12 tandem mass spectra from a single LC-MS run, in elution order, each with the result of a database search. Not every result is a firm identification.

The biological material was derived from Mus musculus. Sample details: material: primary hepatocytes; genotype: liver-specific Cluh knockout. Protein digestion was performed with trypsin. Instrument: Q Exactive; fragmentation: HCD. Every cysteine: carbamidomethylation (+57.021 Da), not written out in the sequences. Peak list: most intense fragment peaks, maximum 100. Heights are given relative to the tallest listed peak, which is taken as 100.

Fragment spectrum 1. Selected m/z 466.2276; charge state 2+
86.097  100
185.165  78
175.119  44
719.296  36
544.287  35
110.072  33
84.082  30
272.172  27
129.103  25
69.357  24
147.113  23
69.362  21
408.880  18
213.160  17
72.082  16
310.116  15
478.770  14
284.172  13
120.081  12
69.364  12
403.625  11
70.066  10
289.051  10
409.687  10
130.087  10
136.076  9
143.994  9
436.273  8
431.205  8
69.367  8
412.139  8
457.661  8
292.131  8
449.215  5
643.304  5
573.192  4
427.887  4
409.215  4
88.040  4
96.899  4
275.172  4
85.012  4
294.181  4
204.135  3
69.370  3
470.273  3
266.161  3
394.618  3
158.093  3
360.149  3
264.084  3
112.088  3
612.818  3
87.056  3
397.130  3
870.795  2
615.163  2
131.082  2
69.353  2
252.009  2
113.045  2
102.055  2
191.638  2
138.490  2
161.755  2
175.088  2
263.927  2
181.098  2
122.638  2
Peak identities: {"72.082": "imm. V", "84.082": "imm. K-NH3", "86.097": "imm. L/I", "110.072": "imm. H", "129.103": "y1-H2O", "130.087": "y1-NH3", "147.113": "y1", "185.165": "a2", "213.160": "b2", "266.161": "y2-H2O", "284.172": "y2", "360.149": "y5 2+", "431.205": "y3", "573.192": "internal QCM[Oxidation]H", "719.296": "y5"}
Plausible peptides:
* VIQCM[Oxidation]HK: tentative, 40%
Measured neutral mass: 930.441 Da

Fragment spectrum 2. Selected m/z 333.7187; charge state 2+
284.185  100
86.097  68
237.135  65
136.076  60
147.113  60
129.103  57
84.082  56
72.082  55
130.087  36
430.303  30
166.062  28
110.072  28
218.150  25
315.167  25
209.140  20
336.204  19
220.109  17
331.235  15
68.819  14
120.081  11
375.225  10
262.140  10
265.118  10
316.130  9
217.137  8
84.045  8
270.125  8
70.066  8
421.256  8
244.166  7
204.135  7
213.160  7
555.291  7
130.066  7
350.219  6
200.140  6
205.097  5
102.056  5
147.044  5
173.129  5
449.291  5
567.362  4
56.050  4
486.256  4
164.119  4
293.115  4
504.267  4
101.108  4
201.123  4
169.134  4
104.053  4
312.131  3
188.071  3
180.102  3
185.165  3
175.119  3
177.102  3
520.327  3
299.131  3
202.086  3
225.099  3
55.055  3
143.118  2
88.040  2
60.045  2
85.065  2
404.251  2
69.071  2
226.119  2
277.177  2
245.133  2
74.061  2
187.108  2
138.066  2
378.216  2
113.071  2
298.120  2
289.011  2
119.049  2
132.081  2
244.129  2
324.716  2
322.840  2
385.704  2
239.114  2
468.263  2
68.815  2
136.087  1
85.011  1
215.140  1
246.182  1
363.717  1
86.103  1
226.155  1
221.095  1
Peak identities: nothing assigned
Plausible peptides: no reliable match
Measured neutral mass: 665.423 Da

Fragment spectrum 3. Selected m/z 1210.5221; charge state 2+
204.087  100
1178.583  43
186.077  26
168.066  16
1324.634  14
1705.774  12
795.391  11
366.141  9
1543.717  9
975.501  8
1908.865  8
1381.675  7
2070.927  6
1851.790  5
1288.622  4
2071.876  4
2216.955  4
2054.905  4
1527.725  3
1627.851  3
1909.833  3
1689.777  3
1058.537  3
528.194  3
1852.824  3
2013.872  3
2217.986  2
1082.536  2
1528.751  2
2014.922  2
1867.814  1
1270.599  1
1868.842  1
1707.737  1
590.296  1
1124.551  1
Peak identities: nothing assigned
Plausible peptides: unknown
Measured neutral mass: 2419.030 Da

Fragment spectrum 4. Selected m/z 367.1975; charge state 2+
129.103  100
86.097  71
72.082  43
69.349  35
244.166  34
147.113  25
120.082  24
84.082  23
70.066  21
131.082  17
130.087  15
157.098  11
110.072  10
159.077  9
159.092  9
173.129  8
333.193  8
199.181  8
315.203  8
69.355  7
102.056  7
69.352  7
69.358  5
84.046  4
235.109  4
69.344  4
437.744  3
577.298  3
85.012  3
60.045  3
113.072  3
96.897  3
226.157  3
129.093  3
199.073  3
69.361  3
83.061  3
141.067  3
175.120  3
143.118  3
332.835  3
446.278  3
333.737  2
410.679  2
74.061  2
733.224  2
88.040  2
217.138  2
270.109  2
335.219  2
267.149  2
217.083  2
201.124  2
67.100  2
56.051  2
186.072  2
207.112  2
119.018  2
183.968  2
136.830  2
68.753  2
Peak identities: {"70.066": "imm. P", "72.082": "imm. V", "84.082": "imm. K-NH3", "88.040": "imm. D", "120.082": "imm. F", "129.103": "a2", "130.087": "y1-NH3", "147.113": "y1", "157.098": "b2", "226.157": "y2-H2O", "244.166": "y2", "315.203": "y3", "577.298": "y5"}
Plausible peptides:
* GVDFAPK: tentative, 45%
Measured neutral mass: 732.380 Da

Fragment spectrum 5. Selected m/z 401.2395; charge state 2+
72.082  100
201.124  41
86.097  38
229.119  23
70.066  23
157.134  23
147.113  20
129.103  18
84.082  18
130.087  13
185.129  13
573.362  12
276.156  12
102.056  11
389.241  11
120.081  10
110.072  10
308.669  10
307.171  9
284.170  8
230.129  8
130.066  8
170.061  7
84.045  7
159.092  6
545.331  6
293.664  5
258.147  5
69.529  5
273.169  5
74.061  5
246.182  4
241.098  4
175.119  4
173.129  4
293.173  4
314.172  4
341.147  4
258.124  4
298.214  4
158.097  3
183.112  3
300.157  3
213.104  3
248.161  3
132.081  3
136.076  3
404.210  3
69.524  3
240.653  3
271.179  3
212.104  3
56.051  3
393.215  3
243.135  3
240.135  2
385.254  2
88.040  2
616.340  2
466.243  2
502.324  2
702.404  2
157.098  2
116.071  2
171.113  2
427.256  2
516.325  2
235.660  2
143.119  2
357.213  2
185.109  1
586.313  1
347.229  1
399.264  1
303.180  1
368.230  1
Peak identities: {"72.082": "imm. V", "84.045": "imm. E-H2O", "84.082": "imm. K-NH3", "86.097": "imm. L/I", "102.056": "imm. E", "129.103": "y1-H2O", "130.087": "y1-NH3", "147.113": "y1", "157.134": "internal AI-CO", "185.129": "internal AI", "201.124": "a2", "229.119": "b2", "243.135": "internal LE", "258.147": "y2-H2O", "276.156": "y2", "298.214": "internal AIL", "300.157": "b3", "314.172": "internal EAI", "389.241": "y3", "427.256": "internal EAIL", "502.324": "y4", "573.362": "y5", "702.404": "y6"}
Plausible peptides:
* VEAILEK: good, 95%
Source protein: BAG family molecular chaperone regulator 3 (Bag3, Q9JLV1)
Measured neutral mass: 800.464 Da

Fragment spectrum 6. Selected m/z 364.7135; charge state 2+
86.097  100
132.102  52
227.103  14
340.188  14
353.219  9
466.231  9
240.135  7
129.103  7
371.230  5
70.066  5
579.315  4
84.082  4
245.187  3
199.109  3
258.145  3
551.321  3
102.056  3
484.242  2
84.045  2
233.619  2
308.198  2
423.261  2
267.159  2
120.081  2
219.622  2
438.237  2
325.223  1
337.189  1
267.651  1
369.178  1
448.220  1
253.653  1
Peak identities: nothing assigned
Plausible peptides: not identified
Measured neutral mass: 727.412 Da

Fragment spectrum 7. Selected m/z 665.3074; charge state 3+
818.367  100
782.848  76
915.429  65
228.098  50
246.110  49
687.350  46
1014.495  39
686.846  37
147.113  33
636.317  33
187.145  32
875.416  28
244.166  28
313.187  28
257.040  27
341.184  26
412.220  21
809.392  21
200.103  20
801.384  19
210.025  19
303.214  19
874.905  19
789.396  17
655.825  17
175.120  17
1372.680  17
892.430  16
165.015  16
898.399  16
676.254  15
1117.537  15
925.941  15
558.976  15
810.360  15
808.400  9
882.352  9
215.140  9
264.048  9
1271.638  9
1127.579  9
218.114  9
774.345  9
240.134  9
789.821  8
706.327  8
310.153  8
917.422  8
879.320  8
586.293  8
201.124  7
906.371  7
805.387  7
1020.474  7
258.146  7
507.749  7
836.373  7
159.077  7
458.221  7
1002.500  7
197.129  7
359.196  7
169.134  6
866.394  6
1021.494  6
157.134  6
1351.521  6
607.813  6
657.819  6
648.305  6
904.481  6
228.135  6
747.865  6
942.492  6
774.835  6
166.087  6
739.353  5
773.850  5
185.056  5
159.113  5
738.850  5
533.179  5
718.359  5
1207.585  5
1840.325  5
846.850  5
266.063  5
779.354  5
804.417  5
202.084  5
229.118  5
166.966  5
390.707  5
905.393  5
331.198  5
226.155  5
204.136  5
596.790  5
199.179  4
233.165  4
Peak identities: nothing assigned
Plausible peptides: none found
Measured neutral mass: 1992.900 Da

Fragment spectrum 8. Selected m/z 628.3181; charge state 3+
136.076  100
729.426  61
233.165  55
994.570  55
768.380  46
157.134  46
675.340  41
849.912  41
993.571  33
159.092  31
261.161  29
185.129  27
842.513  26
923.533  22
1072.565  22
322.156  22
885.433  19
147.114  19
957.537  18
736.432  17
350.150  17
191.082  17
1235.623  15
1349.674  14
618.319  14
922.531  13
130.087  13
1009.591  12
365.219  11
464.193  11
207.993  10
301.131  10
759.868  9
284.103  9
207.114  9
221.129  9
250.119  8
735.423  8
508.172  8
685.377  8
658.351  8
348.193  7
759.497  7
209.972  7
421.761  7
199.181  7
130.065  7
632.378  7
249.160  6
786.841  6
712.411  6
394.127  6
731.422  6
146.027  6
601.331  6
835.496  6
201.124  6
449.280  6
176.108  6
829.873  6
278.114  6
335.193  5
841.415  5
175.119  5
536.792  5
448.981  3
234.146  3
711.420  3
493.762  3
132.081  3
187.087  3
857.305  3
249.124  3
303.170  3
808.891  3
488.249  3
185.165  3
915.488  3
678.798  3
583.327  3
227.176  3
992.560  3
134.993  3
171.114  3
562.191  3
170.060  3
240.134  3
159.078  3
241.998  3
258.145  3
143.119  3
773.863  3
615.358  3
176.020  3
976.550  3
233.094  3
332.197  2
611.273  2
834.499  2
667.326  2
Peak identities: nothing assigned
Plausible peptides: not identified
Measured neutral mass: 1881.932 Da
A peptide near this m/z would explain some peaks: FLASVSTVLTSK (2+), giving y1 147.114, y2 234.146, b2 261.161, b3 332.197, y3 335.193, y7 735.423, y8 834.499, y10 992.560

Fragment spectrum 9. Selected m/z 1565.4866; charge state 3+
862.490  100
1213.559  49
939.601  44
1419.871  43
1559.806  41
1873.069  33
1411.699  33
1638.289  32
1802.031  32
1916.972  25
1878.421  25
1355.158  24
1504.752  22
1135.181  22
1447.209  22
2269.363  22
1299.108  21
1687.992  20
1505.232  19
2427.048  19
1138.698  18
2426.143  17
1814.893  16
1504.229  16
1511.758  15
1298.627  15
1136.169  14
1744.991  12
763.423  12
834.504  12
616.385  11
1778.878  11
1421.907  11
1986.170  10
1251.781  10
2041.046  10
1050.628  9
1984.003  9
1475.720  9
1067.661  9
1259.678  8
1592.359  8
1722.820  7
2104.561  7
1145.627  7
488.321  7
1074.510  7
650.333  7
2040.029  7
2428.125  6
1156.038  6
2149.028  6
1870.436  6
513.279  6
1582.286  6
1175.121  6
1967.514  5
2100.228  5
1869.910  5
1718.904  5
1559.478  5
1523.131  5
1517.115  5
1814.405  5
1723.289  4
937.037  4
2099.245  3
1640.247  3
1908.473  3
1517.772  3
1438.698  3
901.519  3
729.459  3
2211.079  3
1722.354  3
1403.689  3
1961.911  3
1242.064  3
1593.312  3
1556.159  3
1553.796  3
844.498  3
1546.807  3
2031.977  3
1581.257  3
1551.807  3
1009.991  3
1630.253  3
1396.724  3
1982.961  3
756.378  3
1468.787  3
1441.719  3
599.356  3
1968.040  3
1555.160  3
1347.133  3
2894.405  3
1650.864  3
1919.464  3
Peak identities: nothing assigned
Plausible peptides: unidentified
Measured neutral mass: 4693.438 Da

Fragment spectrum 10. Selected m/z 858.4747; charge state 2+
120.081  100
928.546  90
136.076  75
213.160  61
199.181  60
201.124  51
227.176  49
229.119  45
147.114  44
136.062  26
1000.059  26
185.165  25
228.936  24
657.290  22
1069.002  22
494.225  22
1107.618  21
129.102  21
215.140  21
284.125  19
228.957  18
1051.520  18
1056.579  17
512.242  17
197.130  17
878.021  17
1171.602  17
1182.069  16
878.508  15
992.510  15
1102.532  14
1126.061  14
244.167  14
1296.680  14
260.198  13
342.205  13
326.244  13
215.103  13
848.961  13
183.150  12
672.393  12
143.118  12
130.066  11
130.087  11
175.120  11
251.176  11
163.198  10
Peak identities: nothing assigned
Plausible peptides: no confident match
Measured neutral mass: 1714.935 Da

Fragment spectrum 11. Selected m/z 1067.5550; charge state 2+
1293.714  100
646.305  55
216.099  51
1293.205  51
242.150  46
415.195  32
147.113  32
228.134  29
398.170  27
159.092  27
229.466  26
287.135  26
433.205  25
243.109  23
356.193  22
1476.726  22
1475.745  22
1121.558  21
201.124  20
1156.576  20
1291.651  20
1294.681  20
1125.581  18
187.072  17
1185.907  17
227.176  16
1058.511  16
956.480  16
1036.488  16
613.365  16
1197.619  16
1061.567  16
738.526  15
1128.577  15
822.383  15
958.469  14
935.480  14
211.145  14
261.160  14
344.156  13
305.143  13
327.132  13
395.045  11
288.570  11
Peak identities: nothing assigned
Plausible peptides: unassigned
Measured neutral mass: 2133.095 Da

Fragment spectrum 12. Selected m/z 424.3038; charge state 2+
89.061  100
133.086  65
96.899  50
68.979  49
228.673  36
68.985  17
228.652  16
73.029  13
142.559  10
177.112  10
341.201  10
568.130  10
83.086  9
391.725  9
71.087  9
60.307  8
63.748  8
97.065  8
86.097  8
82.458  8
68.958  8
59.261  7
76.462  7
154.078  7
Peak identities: nothing assigned
Plausible peptides: no confident match
Measured neutral mass: 846.593 Da